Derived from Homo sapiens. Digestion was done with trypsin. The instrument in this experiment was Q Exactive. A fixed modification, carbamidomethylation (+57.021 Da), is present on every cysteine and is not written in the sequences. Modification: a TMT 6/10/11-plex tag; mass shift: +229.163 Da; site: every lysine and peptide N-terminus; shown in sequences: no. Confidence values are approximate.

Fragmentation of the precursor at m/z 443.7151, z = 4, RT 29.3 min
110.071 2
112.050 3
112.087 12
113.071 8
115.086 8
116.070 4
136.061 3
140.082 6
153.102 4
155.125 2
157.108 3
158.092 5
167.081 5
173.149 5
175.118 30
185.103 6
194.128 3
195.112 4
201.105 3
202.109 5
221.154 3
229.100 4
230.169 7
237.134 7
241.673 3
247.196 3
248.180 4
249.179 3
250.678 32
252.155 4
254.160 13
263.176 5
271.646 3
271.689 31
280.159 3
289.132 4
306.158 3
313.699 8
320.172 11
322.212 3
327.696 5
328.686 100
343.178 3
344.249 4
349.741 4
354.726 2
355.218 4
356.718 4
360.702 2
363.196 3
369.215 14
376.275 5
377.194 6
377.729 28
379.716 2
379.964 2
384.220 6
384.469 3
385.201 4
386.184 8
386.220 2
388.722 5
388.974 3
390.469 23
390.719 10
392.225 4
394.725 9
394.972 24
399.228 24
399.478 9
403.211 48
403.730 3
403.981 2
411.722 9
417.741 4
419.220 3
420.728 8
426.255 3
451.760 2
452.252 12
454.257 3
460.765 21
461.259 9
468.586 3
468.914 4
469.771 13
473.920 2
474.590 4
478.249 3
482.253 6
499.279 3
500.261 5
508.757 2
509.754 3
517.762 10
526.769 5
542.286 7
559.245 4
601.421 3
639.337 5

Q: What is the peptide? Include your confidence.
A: RRET(+79.97)PS(+79.97)PRPMR 0.99

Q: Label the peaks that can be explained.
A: 112.087 imm. R-NH3, 157.108 y1-H2O, 158.092 y1-NH3, 175.118 y1, 201.105 int. PM-CO, 202.109 y3++, 229.100 int. PM, 230.169 whole tag, 254.160 int. PR, 263.176 b2-NH3++, 271.646 y4-NH3++, 271.689 b2++, 280.159 y4++, 289.132 y2-NH3, 306.158 y2, 320.172 y5-NH3++, 327.696 b3-NH3++, 328.686 y5++, 363.196 y6-H3PO4++, 377.729 b4-H3PO4++, 385.201 y3-H2O, 386.184 y3-NH3, 403.211 y3, 411.722 y7-H3PO4++, 419.220 p-H3PO4++++, 426.255 b5-H3PO4++, 482.253 int. PRPM, 509.754 b6-H3PO4++, 542.286 y4-NH3, 639.337 y5-NH3

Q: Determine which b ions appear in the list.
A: b2.

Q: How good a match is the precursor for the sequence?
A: m/z (calc) = 443.7152; error = -0.2 ppm.

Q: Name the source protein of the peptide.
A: Serine/arginine repetitive matrix protein 2 (SRRM2, Q9UQ35), residues 2735 to 2745.